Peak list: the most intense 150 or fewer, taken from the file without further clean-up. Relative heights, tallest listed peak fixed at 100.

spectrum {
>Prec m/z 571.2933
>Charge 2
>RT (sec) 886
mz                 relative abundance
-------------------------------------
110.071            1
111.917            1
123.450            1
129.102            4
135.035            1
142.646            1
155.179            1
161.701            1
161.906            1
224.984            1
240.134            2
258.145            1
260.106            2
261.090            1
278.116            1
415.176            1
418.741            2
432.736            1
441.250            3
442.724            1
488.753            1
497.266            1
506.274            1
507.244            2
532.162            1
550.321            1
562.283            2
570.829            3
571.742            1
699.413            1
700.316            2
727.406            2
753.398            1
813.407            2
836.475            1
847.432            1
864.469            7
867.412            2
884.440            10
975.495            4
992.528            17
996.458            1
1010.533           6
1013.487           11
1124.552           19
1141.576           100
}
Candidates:
1. KEAIREHQM [almost certain, 99%]
Modifications: none | Elemental formula: C47H80N16O15S | Calculated monoisotopic mass: 1140.5710 Da | Precursor error: +0.9 ppm | Intensity explained: 79% | Measured neutral mass: 1140.572 Da | Order not shown by the fragments: R5-E6
Peaks accounted for:
y(2): 278.116
y(3): 415.176
y(5): 700.316
y(6): 813.407
y(7): 884.440
y(7)^2+: 442.724
y(8): 1013.487
y(8)^2+: 507.244
b(2): 258.145
b(6): 727.406
b(7): 864.469
b(7)^2+: 432.736
b(8): 992.528
y(2)-H2O: 260.106
y(2)-NH3: 261.090
y(7)-NH3: 867.412
y(8)-NH3: 996.458
b(2)-H2O: 240.134
b(7)-NH3: 847.432
b(8)-NH3: 975.495
a(6): 699.413
a(7): 836.475
parent-H2O^2+: 562.283
parent: 1141.576
imm(H): 110.071

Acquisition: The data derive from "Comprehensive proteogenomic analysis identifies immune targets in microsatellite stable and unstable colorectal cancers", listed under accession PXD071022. The material is from Homo sapiens. The sample: material: primary tumor tissue (large intestine); clinical group: colorectal adenocarcinoma; extract: HLA class I peptides (W6/32 immunoprecipitation). Digestion enzyme: none used. The measurements were made on Orbitrap Ascend.